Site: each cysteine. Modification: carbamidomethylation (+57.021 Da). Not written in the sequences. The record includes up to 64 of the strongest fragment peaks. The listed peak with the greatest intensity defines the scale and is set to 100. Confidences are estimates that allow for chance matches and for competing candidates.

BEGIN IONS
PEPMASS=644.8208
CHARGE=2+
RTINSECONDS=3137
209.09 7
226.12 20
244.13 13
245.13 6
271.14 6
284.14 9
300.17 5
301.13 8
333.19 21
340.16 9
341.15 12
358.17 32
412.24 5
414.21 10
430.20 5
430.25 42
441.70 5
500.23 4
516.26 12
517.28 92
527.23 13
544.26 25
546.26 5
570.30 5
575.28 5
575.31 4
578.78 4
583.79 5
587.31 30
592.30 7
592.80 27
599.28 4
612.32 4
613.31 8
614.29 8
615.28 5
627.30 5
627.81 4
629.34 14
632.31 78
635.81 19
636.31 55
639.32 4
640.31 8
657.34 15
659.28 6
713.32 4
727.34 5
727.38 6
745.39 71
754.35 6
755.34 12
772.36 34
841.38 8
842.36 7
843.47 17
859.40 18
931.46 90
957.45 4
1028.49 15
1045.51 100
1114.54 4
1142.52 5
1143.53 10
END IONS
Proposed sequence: DKNWLDSPWK - near certain, 99%
Formula: C60H85N15O17 | Explained intensity: 85% | Bonds covered: 9 of 9 | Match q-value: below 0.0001 | Order not fixed by the main ion series: none
Peak labels: y8 1045.51 | y4 517.28 | y7 931.46 | y5 632.31 | y6 745.39 | prec-NH3^2 636.31 | y3 430.25 | b6 772.36 | b3 358.17 | y9^2 587.31 | b4 544.26 | y2 333.19 | b2-H2O 226.12 | prec-H2O^2 635.81 | b7 859.40 | b5 657.34 | y8-NH3 1028.49 | a5 629.34 | b2 244.13 | b4-NH3 527.23 | a4 516.26 | b6-NH3 755.34 | b3-NH3 341.15 | internal NWL 414.21 | internal PW 284.14 | b3-H2O 340.16 | b5-NH3 640.31 | internal NW 301.13 | b7-H2O 841.38 | y5-H2O 614.29 | b7-NH3 842.36 | b6-H2O 754.35 | y6-H2O 727.38 | y5-NH3 615.28 | b9 1142.52 | internal WL 300.17 | b7^2 430.20 | y3-H2O 412.24 | b5-H2O 639.32

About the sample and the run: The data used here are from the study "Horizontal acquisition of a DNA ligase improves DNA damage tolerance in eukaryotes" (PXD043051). The sample analysed here came from Adineta vaga. Conditions of this sample: material: whole animal soluble protein extract. Cleavage enzyme: trypsin. The measurements were made on timsTOF Pro.